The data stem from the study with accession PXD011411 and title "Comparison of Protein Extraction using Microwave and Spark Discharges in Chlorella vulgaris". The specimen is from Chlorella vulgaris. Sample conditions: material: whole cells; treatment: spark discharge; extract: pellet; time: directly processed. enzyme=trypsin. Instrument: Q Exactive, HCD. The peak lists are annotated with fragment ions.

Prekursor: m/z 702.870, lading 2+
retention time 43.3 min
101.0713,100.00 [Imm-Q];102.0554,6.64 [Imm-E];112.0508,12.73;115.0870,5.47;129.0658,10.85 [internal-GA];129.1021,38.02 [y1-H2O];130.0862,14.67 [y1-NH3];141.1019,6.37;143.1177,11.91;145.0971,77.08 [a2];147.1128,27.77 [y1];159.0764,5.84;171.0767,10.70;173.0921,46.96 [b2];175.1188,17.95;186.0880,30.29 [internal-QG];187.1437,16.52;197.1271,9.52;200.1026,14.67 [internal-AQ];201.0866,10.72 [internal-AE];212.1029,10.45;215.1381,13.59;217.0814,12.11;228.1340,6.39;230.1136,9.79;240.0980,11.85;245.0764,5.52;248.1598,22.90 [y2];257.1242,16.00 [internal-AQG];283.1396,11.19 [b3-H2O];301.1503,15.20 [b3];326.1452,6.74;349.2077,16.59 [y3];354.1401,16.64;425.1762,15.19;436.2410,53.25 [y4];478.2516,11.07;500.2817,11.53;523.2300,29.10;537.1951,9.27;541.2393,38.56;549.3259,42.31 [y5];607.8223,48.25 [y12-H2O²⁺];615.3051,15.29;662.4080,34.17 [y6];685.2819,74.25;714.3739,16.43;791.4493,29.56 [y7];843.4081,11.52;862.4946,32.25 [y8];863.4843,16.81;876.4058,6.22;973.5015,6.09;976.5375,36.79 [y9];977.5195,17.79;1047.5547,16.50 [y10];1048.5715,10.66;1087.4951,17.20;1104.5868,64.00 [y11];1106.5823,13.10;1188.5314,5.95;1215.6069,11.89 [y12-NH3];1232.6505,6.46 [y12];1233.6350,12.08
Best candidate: TAQGANAELLSTTK
Conf.: almost certain, 99%
Mods: none
Chemical formula: C58H101N17O23
Monoisotopic mass: 1403.7256 Da
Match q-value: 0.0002
Protein: Uncharacterized protein (D9Q98_006166, A0A9D4Z0M0)
Position in protein: 52-65
Protein's organism: Chlorella vulgaris
Measured neutral mass: 1403.725 Da
Residues the ladder does not order: T1-A2